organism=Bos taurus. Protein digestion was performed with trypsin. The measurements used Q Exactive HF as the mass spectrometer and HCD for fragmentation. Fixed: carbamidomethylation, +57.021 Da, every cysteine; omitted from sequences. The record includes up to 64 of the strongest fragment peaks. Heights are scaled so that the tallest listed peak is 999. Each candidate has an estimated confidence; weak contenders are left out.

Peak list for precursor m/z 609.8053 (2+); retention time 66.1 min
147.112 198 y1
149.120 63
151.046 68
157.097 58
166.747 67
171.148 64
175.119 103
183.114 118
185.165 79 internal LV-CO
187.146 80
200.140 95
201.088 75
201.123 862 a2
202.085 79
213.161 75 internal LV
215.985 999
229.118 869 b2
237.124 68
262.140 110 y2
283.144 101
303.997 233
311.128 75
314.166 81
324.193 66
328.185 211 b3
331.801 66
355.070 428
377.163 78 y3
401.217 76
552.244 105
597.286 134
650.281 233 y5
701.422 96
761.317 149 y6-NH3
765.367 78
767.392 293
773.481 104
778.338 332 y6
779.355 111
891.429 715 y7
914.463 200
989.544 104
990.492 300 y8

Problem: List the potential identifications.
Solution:
- DLVLQCLDDK (prob. 0.99)

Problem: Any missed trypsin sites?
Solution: It has none.